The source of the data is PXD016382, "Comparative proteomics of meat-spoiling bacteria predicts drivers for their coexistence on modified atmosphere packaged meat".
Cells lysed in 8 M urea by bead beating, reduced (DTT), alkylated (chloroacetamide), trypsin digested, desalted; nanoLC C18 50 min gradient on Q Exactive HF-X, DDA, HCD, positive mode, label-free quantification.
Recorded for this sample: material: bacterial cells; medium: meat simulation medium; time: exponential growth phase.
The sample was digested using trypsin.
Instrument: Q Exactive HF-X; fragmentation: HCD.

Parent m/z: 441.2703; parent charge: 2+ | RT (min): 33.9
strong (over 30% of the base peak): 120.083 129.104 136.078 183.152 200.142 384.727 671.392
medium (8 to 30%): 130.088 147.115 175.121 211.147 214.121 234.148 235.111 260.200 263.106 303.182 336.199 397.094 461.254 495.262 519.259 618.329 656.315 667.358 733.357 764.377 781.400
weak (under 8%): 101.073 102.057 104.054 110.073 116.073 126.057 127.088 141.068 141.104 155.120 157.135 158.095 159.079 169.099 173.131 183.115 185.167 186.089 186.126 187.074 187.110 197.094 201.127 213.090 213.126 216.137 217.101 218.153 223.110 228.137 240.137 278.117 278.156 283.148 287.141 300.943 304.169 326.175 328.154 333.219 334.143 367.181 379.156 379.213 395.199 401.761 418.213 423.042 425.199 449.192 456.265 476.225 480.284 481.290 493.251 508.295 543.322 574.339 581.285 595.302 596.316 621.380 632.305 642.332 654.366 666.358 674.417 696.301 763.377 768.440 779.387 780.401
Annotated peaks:
101.073 → immonium Q
158.095 → y1-NH3
175.121 → y1
183.152 → a2
211.147 → b2
287.141 → SQA internal
336.199 → y6^2
384.727 → y7^2
461.254 → y4
574.339 → y5
654.366 → y6-NH3
671.392 → y6
768.440 → y7
Plausible peptides:
1. LPPISQAR (confidence 95%)
Calculated mass: 880.5131 Da | Precursor error: +14.7 ppm | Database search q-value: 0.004 | Species: Leuconostoc gasicomitatum | Observed mass: 880.526 Da | Stretches of unproven order: S5-A7
Further peaks fit a co-eluting peptide: VNADFVSK, charge 2, m/z 440.24; its peaks: y1 147.115, b2 214.121, y2 234.148, y3 333.219, y4 480.284, y6 666.358, b7 733.357, y7 780.401